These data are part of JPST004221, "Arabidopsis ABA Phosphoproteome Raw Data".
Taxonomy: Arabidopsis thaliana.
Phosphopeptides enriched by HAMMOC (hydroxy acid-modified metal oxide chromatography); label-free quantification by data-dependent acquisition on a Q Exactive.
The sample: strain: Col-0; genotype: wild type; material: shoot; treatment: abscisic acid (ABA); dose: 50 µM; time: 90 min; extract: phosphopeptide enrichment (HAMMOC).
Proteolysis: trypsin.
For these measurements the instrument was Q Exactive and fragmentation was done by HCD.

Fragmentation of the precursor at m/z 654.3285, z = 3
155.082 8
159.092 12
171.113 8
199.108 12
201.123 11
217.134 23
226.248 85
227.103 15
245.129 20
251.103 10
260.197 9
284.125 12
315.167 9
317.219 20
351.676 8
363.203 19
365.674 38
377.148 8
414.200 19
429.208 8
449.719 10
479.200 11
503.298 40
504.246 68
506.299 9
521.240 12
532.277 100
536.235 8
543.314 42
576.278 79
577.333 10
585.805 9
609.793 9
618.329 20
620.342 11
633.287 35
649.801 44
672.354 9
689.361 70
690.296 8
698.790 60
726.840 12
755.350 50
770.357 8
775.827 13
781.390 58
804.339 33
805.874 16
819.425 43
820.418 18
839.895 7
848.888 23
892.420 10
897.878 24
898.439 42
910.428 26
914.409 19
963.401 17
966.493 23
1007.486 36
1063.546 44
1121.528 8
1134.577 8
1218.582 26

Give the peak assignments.
260.197,y2 +LK
543.314,y5 +PGE
672.354,y6 +E
819.425,y7 +F
966.493,y8 +F
1063.546,y9 +P
532.277,y9^2+
1134.577,y10 +A
536.235,b4
633.287,b5 +P
365.674,b6^2+ +P
414.200,b7^2+ +P
898.439,b8 +A
449.719,b8^2+
251.103,a2
284.125,internal EPG
363.203,internal PPPA
521.240,internal PFFE

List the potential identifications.
DYKEPPPAPFFEPGELK
Posterior probability: 0.99
Alternative assignments: none

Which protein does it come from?
Probable aquaporin PIP1-5 (PIP1-5, Q8LAA6), residues 31 to 47.

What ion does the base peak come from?
m/z 532.277 is y9^2+: the last 9 residues (PFFEPGELK), charge 2+.